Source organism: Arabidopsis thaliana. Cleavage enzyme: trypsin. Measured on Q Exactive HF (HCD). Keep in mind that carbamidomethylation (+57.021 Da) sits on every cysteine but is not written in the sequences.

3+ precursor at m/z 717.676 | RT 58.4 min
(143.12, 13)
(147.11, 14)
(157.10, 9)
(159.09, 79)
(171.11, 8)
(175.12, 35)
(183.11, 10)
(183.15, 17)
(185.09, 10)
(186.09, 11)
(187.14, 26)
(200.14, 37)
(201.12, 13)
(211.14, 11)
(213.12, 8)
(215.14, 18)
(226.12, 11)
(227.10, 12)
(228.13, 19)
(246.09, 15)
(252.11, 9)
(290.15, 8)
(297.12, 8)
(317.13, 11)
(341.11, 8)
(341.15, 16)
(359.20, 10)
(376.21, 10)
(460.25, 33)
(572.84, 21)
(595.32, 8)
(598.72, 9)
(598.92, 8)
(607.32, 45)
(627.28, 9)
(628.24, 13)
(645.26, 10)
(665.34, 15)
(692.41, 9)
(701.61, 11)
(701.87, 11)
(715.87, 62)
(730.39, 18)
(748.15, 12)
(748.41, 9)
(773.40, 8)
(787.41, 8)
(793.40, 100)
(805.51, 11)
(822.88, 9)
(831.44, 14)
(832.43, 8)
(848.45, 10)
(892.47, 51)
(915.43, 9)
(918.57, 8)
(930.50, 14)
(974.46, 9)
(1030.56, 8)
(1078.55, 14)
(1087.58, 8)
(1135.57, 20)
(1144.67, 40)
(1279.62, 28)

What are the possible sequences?
MNAEGAAVQGSGWVWFGLDR (confident)

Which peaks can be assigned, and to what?
| m/z | ion |
|---|---|
| 175.12 | y1 +R |
| 290.15 | y2 +D |
| 460.25 | y4 +GL |
| 607.32 | y5 +F |
| 793.40 | y6 +W |
| 892.47 | y7 +V |
| 1078.55 | y8 +W |
| 1135.57 | y9 +G |
| 1279.62 | y11 +GS |
| 246.09 | b2 +MN |
| 317.13 | b3 +A |
| 628.24 | b7-NH3 |
| 143.12 | internal AV-CO |
| 171.11 | internal AV |
| 186.09 | internal NA |
| 200.14 | internal VQ-CO |
| 228.13 | internal VQ |
| 159.09 | imm. W |

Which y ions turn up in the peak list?
y1, y2, y4, y5, y6, y7, y8, y9 and y11.

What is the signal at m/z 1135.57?
Assignment for m/z 1135.57: y9, i.e. the last 9 residues (GWVWFGLDR), charge 1+.